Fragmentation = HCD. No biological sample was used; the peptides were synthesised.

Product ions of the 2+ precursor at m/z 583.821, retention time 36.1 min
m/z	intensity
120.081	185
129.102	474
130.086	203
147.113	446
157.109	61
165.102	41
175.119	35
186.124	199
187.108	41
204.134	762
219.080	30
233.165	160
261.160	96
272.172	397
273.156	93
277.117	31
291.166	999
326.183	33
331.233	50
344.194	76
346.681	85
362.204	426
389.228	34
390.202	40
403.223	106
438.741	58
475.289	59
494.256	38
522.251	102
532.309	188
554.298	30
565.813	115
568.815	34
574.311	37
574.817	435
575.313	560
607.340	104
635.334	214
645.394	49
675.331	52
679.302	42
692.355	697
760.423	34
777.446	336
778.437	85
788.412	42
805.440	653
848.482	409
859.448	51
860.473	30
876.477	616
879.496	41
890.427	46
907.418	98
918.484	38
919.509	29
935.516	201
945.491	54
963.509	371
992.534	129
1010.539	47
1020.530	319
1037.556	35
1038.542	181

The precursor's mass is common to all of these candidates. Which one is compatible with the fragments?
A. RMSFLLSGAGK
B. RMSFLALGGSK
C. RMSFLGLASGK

C, sequence RMSFLGLASGK.

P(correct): 0.99
Fragment annotation: {"147.11": "y1", "204.13": "y2", "291.17": "y3", "362.20": "y4", "475.29": "y5", "532.31": "y6", "645.39": "y7", "879.50": "y9", "1010.54": "y10", "522.25": "b4", "635.33": "b5", "692.36": "b6", "346.68": "b6 2+", "805.44": "b7", "403.22": "b7 2+", "876.48": "b8", "438.74": "b8 2+", "963.51": "b9", "1020.53": "b10", "129.10": "y1-H2O", "130.09": "y1-NH3", "186.12": "y2-H2O", "187.11": "y2-NH3", "273.16": "y3-H2O", "344.19": "y4-H2O", "675.33": "b6-NH3", "788.41": "b7-NH3", "859.45": "b8-NH3", "945.49": "b9-H2O", "494.26": "a4", "607.34": "a5", "777.45": "a7", "848.48": "a8", "935.52": "a9", "992.53": "a10", "574.82": "precursor-H2O 2+", "575.31": "precursor-NH3 2+", "219.08": "int. MS", "233.17": "int. FL-CO", "261.16": "int. FL", "120.08": "immonium F"}